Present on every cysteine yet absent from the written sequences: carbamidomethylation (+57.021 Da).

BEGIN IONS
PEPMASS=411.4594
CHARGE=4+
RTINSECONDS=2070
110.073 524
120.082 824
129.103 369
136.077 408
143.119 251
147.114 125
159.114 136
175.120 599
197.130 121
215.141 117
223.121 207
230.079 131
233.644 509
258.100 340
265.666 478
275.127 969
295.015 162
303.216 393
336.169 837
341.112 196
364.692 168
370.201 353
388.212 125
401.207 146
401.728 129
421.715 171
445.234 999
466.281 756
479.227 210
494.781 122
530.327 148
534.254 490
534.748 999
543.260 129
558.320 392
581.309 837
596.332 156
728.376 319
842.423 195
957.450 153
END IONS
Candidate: HHLGIQN[Deamidated]NFDYKR
Probability correct: 99%
Modifications: deamidation on N7
Precursor error: +4.4 ppm
Intensity explained: 76%
Residues whose order the peaks leave open: none
Fragment assignments: y8-NH3^2 = 534.748 | b4 = 445.234 | b2 = 275.127 | y4 = 581.309 | Imm-F = 120.082 | y3 = 466.281 | y1 = 175.120 | Imm-H = 110.073 | y3^2 = 233.644 | y8-H2O^2 = 534.254 | Imm-Y = 136.077 | y2 = 303.216 | b5 = 558.320 | b3-H2O = 370.201 | y5 = 728.376 | y7^2 = 479.227 | b4^2 = 223.121 | y6 = 842.423 | y6^2 = 421.715 | y5^2 = 364.692 | y7 = 957.450 | a5 = 530.327 | b7^2 = 401.207 | internal N[Deamidated]N = 230.079 | y8^2 = 543.260 | b3 = 388.212

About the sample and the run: Organism of origin: Homo sapiens. Method used for fragmentation: HCD.